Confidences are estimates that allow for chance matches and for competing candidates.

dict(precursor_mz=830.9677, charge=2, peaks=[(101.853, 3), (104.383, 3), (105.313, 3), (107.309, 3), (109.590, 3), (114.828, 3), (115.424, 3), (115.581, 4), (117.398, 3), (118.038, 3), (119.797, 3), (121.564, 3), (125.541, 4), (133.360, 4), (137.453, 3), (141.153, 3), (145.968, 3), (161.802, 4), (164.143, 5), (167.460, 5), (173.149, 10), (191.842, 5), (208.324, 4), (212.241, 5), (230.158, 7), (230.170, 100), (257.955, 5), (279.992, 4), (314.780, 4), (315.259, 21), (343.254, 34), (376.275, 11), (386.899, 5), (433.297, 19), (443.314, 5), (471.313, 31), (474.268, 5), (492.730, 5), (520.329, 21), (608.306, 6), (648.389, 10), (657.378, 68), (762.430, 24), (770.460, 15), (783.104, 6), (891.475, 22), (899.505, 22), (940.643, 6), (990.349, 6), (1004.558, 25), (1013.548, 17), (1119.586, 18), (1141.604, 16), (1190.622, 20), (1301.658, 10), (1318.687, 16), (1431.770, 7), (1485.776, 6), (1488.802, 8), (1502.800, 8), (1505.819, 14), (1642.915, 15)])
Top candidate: (tmt)-LQADIENQSGK(tmt)
Estimated confidence: almost certain
Could also be: none close
Formula: C65[13C]8H123N17[15N]2O24
Theoretical neutral mass: 1659.9197 Da
Bond coverage: 10 of 10
Source protein: Arrestin domain-containing protein 1 (ARRDC1, A0A8C0RDZ2)
Residues: 185-195
Observed mass: 1659.921 Da
Interpreted peaks: 376.275 y1, 433.297 y2, 520.329 y3, 648.389 y4, 762.430 y5, 891.475 y6, 1004.558 y7, 1119.586 y8, 1190.622 y9, 1318.687 y10, 343.254 b1, 471.313 b2, 657.378 b4, 770.460 b5, 899.505 b6, 1013.548 b7, 1141.604 b8, 1301.658 y10-NH3, 315.259 a1, 443.314 a2, 230.170 whole tag

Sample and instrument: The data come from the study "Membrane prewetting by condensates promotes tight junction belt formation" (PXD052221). The sample under study is from Canis lupus familiaris. Time-resolved APEX2 proximity proteomics of ZO-1 in MDCK-II cells after a calcium switch, to follow how tight junction composition changes during belt assembly. Samples are compared with the calcium-depleted state (time zero) using TMT10plex labelling. Sample conditions: strain: MDCK-II. Proteins were proteolysed with trypsin. MS/MS acquired on Orbitrap Fusion Lumos.